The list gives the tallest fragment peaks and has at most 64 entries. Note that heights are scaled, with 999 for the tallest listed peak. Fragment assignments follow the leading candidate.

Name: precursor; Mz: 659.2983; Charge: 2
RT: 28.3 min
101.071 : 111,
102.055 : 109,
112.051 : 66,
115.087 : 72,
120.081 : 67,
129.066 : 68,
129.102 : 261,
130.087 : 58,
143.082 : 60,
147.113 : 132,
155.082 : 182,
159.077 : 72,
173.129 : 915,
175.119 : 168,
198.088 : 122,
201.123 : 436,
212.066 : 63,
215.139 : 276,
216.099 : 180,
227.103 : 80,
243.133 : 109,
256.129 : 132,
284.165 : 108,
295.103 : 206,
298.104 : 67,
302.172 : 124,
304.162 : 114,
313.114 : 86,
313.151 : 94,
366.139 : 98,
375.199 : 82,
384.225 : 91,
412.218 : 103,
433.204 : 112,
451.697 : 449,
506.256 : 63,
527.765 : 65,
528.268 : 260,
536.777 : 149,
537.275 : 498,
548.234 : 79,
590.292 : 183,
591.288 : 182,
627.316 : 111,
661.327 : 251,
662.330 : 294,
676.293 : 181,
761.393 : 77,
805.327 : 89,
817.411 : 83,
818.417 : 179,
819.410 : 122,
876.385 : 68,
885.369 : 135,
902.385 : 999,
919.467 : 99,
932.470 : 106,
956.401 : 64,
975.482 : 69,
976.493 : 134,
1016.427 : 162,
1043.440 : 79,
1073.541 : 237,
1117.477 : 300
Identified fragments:
mz,ion
101.071,imm Q
102.055,imm E
173.129,a2+
175.119,y1+
198.088,int TN-H2O
201.123,b2+
215.139,int IT
216.099,int TN
227.103,int PE
302.172,b3+
304.162,y2+
313.151,int TNP
433.204,y3+
451.697,y7++
548.234,y4+
676.293,y5+
805.327,y6+
902.385,y7+
1016.427,y8+
1117.477,y9+
Possible sequences:
#1 SITNPEQDEER (0.99)
Calculated monoisotopic mass: 1316.5844 Da | Precursor error: -1.8 ppm | Bonds covered: 9 of 10 | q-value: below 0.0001 | Source protein: YLP motif-containing protein 1 (ZAP3, Q9W2Y5) | Species: Drosophila melanogaster | Neutral mass: 1316.582 Da | Residues the ladder does not order: S1-I2

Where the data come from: The biological material was derived from Drosophila melanogaster. Peptides were generated by digestion with trypsin. Data were collected with HCD fragmentation on Q Exactive.